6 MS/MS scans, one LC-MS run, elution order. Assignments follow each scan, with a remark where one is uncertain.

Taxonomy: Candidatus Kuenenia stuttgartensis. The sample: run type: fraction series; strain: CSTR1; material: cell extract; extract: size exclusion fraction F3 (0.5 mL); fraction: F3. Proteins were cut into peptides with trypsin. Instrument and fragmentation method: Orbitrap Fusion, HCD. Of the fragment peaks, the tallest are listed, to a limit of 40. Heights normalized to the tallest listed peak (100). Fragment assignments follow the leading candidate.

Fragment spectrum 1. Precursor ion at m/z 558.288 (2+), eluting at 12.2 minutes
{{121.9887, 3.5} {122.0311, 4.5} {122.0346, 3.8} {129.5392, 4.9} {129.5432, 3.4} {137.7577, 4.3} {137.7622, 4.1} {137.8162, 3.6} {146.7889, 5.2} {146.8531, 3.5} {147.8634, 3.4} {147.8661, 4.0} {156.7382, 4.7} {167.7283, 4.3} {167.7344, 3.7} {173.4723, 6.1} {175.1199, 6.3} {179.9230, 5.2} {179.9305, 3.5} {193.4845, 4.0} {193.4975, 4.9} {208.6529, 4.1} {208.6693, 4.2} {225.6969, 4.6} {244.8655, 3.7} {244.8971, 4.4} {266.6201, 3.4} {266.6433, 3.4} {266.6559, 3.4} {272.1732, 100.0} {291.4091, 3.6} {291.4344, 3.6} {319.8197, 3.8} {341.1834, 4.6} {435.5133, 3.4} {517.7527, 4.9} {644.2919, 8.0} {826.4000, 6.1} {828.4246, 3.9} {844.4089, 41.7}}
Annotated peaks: nothing assigned
Candidate: unassigned
Observed mass: 1114.561 Da

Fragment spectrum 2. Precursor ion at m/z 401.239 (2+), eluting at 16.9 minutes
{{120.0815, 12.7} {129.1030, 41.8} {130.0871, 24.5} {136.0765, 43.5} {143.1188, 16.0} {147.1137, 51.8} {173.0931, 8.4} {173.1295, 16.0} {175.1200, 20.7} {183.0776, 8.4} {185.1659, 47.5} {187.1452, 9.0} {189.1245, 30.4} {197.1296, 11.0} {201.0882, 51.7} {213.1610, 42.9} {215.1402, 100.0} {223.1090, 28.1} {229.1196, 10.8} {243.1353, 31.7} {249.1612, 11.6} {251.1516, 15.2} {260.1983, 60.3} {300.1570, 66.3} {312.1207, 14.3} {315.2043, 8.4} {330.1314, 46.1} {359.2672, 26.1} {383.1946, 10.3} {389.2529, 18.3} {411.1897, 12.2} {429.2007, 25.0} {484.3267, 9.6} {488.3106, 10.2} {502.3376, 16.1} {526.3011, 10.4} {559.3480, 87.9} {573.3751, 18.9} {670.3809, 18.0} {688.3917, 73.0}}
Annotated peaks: [(147.11, "y1 +K"), (260.20, "y2 +I"), (359.27, "y3 +V"), (488.31, "y4 +E"), (559.35, "y5 +A"), (688.39, "y6 +E"), (243.14, "b2 +LE"), (129.10, "y1-H2O"), (130.09, "y1-NH3"), (670.38, "y6-H2O"), (215.14, "a2"), (173.09, "EA-CO internal"), (183.08, "EA-H2O internal"), (185.17, "VI-CO internal"), (201.09, "EA internal"), (213.16, "VI internal"), (229.12, "EV internal"), (300.16, "AEV internal"), (312.12, "EAE-H2O internal"), (330.13, "EAE internal"), (429.20, "EAEV internal")]
Candidate: LEAEVIK (low); or LEAEVLK (low)
These differ only by I and L, which have the same mass.
Observed mass: 800.463 Da

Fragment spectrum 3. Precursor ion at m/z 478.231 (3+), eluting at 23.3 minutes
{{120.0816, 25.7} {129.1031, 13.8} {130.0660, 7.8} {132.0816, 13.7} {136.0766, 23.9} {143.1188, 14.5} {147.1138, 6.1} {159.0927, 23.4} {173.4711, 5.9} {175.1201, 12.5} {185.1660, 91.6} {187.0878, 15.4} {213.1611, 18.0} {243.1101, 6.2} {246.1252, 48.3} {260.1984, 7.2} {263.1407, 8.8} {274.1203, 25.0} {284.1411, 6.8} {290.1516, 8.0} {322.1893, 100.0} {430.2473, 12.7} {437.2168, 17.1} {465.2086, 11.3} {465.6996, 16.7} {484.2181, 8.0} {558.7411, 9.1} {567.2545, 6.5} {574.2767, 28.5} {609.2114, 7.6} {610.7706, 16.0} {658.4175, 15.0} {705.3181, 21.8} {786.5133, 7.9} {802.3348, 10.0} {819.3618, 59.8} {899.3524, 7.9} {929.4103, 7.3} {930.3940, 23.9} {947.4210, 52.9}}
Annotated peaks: nothing assigned
Candidate: unassigned
Observed mass: 1431.671 Da

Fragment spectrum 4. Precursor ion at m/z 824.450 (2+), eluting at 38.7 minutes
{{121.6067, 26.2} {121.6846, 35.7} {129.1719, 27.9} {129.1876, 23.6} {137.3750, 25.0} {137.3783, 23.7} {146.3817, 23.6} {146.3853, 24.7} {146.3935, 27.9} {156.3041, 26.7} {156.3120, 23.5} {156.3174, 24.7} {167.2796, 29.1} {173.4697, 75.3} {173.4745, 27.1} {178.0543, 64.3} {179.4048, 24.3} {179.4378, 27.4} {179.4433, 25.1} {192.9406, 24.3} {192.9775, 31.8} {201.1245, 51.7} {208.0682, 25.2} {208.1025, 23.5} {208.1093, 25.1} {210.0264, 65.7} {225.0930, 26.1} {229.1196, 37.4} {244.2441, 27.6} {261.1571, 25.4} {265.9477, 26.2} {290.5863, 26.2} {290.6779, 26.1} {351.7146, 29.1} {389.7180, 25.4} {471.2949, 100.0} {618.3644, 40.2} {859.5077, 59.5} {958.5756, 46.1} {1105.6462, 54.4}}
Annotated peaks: [(261.16, "y2 +NK"), (471.29, "y4 +PI"), (618.36, "y5 +F"), (859.51, "y7 +LQ"), (958.58, "y8 +V"), (1105.65, "y9 +F"), (229.12, "b2 +DL"), (201.12, "a2")]
Candidate: DLAGWFVLQFPINK (high)
Explained intensity: 30% | Observed mass: 1646.885 Da | Order not fixed by the main ion series: D1-L2, A3-W5, L8-Q9, P11-I12, N13-K14

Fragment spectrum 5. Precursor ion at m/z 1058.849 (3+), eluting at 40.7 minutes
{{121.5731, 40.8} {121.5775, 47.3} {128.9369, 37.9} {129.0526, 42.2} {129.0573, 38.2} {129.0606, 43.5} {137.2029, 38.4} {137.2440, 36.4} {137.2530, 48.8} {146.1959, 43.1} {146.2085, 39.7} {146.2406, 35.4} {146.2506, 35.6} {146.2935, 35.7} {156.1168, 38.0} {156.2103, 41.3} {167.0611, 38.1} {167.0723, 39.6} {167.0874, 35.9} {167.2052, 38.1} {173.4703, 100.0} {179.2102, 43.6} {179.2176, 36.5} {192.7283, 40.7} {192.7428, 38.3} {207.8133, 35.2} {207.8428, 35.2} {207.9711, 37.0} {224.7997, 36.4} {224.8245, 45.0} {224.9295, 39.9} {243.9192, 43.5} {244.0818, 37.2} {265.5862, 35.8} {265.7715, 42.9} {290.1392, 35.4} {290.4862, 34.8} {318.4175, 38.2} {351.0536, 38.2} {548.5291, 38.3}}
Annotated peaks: nothing assigned
Candidate: no reliable match
Observed mass: 3173.525 Da

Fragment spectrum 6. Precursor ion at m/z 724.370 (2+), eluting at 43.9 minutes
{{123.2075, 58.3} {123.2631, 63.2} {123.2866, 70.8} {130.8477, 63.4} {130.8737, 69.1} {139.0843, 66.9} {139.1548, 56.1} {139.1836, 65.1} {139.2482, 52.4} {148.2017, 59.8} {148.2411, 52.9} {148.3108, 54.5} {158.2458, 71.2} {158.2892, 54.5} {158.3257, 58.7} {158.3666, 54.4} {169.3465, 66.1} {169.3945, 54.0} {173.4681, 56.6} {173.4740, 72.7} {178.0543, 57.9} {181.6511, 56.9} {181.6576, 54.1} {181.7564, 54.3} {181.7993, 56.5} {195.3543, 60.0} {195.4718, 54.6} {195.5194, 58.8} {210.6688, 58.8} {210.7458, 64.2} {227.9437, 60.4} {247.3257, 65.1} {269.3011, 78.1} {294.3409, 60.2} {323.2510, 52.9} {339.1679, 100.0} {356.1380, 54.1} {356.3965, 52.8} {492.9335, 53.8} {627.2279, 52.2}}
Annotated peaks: nothing assigned
Candidate: unassigned
Observed mass: 1446.725 Da